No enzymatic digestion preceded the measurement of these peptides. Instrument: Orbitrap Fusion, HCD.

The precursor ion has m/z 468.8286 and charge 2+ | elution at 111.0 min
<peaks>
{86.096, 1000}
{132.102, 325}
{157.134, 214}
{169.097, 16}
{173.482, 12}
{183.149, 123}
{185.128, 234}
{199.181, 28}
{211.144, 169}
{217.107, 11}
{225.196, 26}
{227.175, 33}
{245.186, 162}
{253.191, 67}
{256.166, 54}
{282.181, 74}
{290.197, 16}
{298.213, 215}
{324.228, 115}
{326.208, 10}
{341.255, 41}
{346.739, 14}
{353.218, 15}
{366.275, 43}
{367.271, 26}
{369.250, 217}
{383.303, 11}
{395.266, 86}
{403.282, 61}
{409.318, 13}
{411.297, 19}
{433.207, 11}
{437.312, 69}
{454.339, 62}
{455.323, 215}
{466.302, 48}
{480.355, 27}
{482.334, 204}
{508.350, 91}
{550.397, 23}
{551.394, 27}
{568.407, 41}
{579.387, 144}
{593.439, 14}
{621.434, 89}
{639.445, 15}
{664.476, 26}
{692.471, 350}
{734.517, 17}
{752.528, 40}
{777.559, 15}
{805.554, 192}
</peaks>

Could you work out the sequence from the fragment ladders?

Precursor m/z = 468.8286, charge = 2+, neutral mass = 935.643 Da.

y ions, from the C-terminus, starting at water plus a proton (19.018):
y1 132.102: +113.084 = L/I
y2 245.186: +113.084 = L/I
y4 455.323: +210.137 = possibly L/I + P
y5 568.407: +113.084 = L/I
y6 639.445: +71.038 = A
y7 752.528: +113.083 = L/I
From the final y ion to the whole peptide (MH+): 184.12 = possibly A + L/I

b ladder, starting at 1.007 for a proton, read from the N-terminus:
b2 185.128: +184.121 = possibly A + L/I
b3 298.213: +113.085 = L/I
b4 369.250: +71.037 = A
b5 482.334: +113.084 = L/I
b6 579.387: +97.053 = P
b7 692.471: +113.084 = L/I
b8 805.554: +113.083 = L/I
The last b ion falls 113.09 short of MH+ minus water, which corresponds to L/I

What the steps support is <gap 184.121>LALPLLL; they leave the rest open. L stands for leucine or isoleucine, which have the same mass.

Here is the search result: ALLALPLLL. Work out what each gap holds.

AL weighs 184.121, for the gap of 184.121.
The whole peptide comes to 935.642 Da, against 935.643 measured.

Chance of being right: 98%
Fragment assignments: 86.096 [immonium L/I], 692.471 [b7], 132.102 [y1], 185.128 [b2], 369.250 [b4], 455.323 [y4], 298.213 [b3], 157.134 [a2], 482.334 [b5], 805.554 [b8], 211.144 [internal LP], 245.186 [y2], 579.387 [b6], 183.149 [internal LP-CO], 324.228 [internal LPL], 395.266 [internal LALP], 282.181 [internal ALP], 437.312 [y4-H2O], 454.339 [a5], 568.407 [y5], 341.255 [a4], 752.528 [y7], 227.175 [y2-H2O], 551.394 [a6], 664.476 [a7], 411.297 [internal LLAL], 639.445 [y6], 777.559 [a8]